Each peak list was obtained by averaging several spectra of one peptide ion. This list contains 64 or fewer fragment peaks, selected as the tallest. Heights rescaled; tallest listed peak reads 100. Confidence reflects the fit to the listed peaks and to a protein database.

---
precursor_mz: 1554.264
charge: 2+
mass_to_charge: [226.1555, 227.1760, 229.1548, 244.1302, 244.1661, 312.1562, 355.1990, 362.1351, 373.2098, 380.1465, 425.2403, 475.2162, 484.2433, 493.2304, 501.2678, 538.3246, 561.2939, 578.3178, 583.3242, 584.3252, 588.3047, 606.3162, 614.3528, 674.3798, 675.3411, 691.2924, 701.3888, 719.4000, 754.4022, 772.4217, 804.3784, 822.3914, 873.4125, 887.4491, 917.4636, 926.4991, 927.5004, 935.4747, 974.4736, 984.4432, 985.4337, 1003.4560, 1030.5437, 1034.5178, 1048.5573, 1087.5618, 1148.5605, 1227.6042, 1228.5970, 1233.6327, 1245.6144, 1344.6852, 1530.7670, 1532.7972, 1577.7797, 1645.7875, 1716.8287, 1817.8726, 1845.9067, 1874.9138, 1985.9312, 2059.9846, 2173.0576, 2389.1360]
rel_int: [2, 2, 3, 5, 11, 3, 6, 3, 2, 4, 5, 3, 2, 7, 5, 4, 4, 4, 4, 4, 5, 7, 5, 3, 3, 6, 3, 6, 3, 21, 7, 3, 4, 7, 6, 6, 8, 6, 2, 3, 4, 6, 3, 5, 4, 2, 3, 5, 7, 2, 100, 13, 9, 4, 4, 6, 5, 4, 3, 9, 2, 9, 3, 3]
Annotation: 244.1661 y2; 373.2098 y3; 501.2678 y4; 614.3528 y5; 772.4217 y7; 887.4491 y8; 1034.5178 y9; 1148.5605 y10; 1245.6144 y11; 1344.6852 y12; 1530.7670 y13; 1645.7875 y14; 1716.8287 y15; 1817.8726 y16; 2059.9846 y19; 2173.0576 y20; 2389.1360 y22; 380.1465 b3; 493.2304 b4; 606.3162 b5; 719.4000 b6; 935.4747 b8; 1048.5573 b9; 1233.6327 b11; 1577.7797 b15; 226.1555 y2-H2O; 355.1990 y3-H2O; 484.2433 y4-NH3; 1227.6042 y11-H2O; 1228.5970 y11-NH3; 1985.9312 y18-NH3; 362.1351 b3-H2O; 475.2162 b4-H2O; 588.3047 b5-H2O; 701.3888 b6-H2O; 917.4636 b8-H2O; 1030.5437 b9-H2O; 1087.5618 b10-H2O; 1845.9067 b17-NH3; 578.3178 a5; 227.1760 int(LL)
ID: YSELLLSELGQGTADWVPNFDGTLQEPK
Confidence: firm, 99%
Modifications: none; Calculated monoisotopic mass: 3106.5135 Da; Matched intensity: 75%; Backbone bonds with an ion: 21 of 27

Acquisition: Taxon: Escherichia coli. The data were collected using HCD fragmentation.